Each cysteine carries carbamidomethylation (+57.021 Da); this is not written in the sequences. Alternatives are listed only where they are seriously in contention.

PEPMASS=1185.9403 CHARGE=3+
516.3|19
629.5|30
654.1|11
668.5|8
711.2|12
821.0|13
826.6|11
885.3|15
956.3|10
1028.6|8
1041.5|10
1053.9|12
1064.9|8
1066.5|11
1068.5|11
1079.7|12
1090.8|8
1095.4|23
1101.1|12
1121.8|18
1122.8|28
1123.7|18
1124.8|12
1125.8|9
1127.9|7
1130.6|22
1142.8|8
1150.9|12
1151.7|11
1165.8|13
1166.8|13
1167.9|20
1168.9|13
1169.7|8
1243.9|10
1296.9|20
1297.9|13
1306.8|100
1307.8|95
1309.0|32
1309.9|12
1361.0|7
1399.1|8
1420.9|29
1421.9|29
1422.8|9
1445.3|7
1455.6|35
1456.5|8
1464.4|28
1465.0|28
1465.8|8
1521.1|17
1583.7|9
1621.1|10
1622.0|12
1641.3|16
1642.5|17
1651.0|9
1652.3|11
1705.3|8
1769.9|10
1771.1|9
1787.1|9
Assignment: AALPYLPEGASIITTTSVEGYNPSPMLLDYAATK isolated at M+1 (0.20) or AALPYLPEGASIITTTSVEGYN[Deamidated]PSPMLLDYAATK (0.05)
Annotated peaks (best match): 1306.8 [y12]; 1307.8 [y12 isotope]; 629.5 [b6]; 1421.9 [y13 isotope]; 1420.9 [y13]; 1122.8 [y10]; 1296.9 [b13]; 516.3 [b5]; 1123.7 [y10 isotope]; 1297.9 [b13 isotope]; 1165.8 [b12-H2O]; 711.2 [y13++]; 1079.7 [y20++]; 654.1 [y12++]; 1769.9 [y16]; 1705.3 [b33++]; 668.5 [y6]

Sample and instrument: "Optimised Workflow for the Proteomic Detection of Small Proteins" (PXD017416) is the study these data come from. Biological source: Bacillus subtilis subsp. subtilis str. 168. Experimental condition: strain: 168 trp+; material: cells (intracellular proteins); extract: Lys-C digest; method: LTQ Orbitrap Elite, CID. Which fragmentation method? CID. Fragments were measured at unit resolution, so match them within 0.5 m/z.